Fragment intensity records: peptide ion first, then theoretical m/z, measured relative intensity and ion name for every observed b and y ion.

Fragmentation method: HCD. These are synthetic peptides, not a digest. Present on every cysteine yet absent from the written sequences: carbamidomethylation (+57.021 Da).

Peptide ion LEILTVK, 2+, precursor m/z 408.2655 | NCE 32
147.1128 47 y1+
243.1339 90 b2+
246.1812 45 y2+
347.2289 74 y3+
356.2180 13 b3+
460.3130 49 y4+
573.3970 100 y5+
702.4396 60 y6+

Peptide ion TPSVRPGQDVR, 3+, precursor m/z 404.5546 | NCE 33
175.1190 13 y1+
199.1077 4 b2+
274.1874 100 y2+
336.1772 2 y6++
389.2143 2 y3+
414.2278 3 y7++
463.7620 13 y8++
507.2780 78 y9++
555.8044 20 y10++
574.2944 1 y5+
671.3471 11 y6+

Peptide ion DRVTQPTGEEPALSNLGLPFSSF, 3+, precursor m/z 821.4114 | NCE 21
166.0863 29 y1+
253.1183 34 y2+
340.1503 14 y3+
371.2037 2 b3+
472.2514 3 b4+
492.7409 7 b9++
557.2622 20 b10++
584.2715 100 y5+
600.3100 29 b5+
605.7886 3 b11++
641.3071 12 b12++
697.8492 22 b13++
741.3652 7 b14++
754.3770 10 y7+
798.4105 12 b7+
854.9286 27 b16++
855.4319 24 b8+
939.9814 80 b18++
981.5040 5 y9+
984.4745 7 b9+
988.5078 3 b19++
1062.0420 10 b20++
1068.5360 8 y10+
1105.5580 12 b21++
1113.5171 22 b10+
1149.0741 8 b22++
1181.6201 3 y11+
1281.6069 3 b12+

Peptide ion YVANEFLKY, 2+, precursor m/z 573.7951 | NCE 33
182.0812 10 y1+
263.1390 48 b2+
310.1761 56 y2+
334.1761 5 b3+
423.2602 18 y3+
570.3286 14 y4+
577.2617 3 b5+
699.3712 9 y5+
724.3301 2 b6+
813.4141 16 y6+
884.4512 100 y7+
983.5197 19 y8+

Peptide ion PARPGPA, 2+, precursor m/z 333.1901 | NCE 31
169.0972 4 b2+
187.1077 23 y2+
240.1399 6 b5++
244.1292 7 y3+
325.1983 11 b3+
341.1819 19 y4+
479.2725 44 b5+
497.2831 24 y5+
568.3202 100 y6+

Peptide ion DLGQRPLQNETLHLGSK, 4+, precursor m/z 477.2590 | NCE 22
229.1183 9 b2+
498.2792 3 y13+++
499.7669 2 y9++
540.9654 5 y14+++
541.3093 5 y5+
559.9725 100 y15+++
755.4410 2 y7+

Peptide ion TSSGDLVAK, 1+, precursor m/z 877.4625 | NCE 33
147.1128 27 y1+
189.0870 20 b2+
218.1499 58 y2+
317.2183 76 y3+
333.1405 6 b4+
430.3024 53 y4+
448.1674 100 b5+
545.3293 11 y5+
561.2515 87 b6+
602.3508 13 y6+
660.3199 36 b7+
689.3828 27 y7+
731.3570 14 b8+
776.4149 8 y8+

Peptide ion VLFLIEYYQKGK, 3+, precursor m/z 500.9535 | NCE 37
147.1128 9 y1+
204.1343 35 y2+
213.1598 70 b2+
332.2292 79 y3+
360.2282 16 b3+
393.7109 7 y6++
458.2322 4 y7++
460.2878 37 y4+
473.3122 4 b4+
514.7742 14 y8++
571.3162 9 y9++
623.3511 58 y5+
644.8505 4 y10++
786.4145 86 y6+
915.4570 100 y7+
1028.5411 65 y8+
1141.6252 18 y9+

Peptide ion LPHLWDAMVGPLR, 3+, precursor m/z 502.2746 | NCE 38
175.1190 20 y1+
193.1315 8 y3++
211.1441 5 b2+
221.6423 2 y4++
271.1765 3 y5++
288.2030 7 y2+
348.2030 14 b3+
381.7003 1 b6++
385.2558 21 y3+
442.2773 100 y4+
461.2871 7 b4+
541.3456 63 y5+
647.3664 4 b5+
672.3862 10 y6+
743.4233 2 y7+
762.3933 6 b6+
833.4304 16 b7+
964.4709 5 b8+

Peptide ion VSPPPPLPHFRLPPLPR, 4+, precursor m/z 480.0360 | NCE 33
175.1190 3 y1+
187.1077 13 b2+
272.1717 9 y2+
290.1843 2 y5++
378.2295 2 y9+++
410.5804 10 y10+++
424.7769 1 y7++
480.6260 9 y12+++
482.3085 7 y4+
498.3111 11 y8++
512.9769 98 y13+++
545.3278 34 y14+++
566.8405 15 y9++
577.6788 3 y15+++
579.3613 7 y5+
615.3669 55 y10++
671.9089 8 y11++
692.4454 3 y6+
720.4354 100 y12++
768.9617 76 y13++
817.4881 27 y14++